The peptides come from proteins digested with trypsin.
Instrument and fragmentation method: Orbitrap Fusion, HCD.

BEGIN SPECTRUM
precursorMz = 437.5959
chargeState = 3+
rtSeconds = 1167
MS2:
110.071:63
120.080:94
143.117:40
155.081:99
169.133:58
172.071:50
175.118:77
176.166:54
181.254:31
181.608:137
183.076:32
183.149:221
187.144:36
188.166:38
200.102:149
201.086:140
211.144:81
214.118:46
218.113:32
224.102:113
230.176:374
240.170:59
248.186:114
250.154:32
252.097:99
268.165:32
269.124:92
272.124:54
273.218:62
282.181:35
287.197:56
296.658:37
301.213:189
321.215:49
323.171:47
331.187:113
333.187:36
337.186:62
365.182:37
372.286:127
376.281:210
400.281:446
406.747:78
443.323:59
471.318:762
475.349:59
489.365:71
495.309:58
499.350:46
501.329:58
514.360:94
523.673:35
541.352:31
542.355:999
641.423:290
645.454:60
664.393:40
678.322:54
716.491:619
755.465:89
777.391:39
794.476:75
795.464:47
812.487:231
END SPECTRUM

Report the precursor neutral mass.
(m/z − 1.00728) × 3 = 1309.766 Da.

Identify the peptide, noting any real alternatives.
1. [TMT6plex]-AVAAVNGPIAQA	0.99

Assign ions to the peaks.
155.081 GP internal; 172.071 NG internal; 183.149 PI-CO internal; 201.086 y2-NH3; 211.144 PI internal; 214.118 VN internal; 218.113 y2; 268.165 GPI internal; 272.124 y3-NH3; 273.218 a1; 301.213 b1; 372.286 a2; 400.281 b2; 443.323 a3; 471.318 b3; 514.360 a4; 542.355 b4; 641.423 b5; 755.465 b6; 794.476 b7-H2O; 795.464 b7-NH3; 812.487 b7